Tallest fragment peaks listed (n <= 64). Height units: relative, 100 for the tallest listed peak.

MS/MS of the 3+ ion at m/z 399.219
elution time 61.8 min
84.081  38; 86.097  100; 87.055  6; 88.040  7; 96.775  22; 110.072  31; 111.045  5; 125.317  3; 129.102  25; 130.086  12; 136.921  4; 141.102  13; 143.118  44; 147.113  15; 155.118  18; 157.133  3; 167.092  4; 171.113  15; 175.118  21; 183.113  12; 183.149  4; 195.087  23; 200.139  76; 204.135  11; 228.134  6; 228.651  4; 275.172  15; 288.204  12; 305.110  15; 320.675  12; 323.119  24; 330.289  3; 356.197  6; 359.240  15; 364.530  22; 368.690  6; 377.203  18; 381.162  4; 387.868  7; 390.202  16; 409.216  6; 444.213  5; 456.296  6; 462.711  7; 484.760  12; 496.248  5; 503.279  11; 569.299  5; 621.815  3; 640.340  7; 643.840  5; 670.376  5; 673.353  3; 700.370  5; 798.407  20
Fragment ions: imm. L/I at 86.10; a2 at 200.14; int IG-CO at 143.12; imm. K-NH3 at 84.08; imm. H at 110.07; y1-H2O at 129.10; y8 at 798.41; y4 at 390.20; y3 at 275.17; int IG at 171.11; y1 at 147.11; y6++ at 320.68; y10++ at 484.76; y1-NH3 at 130.09; y2 at 204.14; y5 at 503.28; y6 at 640.34; imm. D at 88.04; b2 at 228.13; y7++ at 356.20; a1 at 87.06
Proposed sequence: NIGISAHIDAGK
Confidence in the match: 99%
PTMs: none; Monoisotopic mass: 1194.6357 Da; Explained intensity: 61%; Source protein: Elongation factor G (fusA, P0A6N0); Residues: 12-23; Protein's organism: Escherichia coli; Neutral mass: 1194.635 Da

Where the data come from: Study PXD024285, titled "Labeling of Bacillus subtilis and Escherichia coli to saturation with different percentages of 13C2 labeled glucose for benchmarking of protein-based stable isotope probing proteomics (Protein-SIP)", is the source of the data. The study's record names Escherichia coli and Bacillus subtilis subsp. subtilis 6051-HGW. The sample: strain: K12; material: cells; medium: M9 minimal medium with glucose; treatment: glucose-2-13C labeling; dose: 0% 13C2 glucose (natural abundance). Proteins were digested with trypsin. For these measurements the instrument was Q Exactive Plus and fragmentation was done by HCD.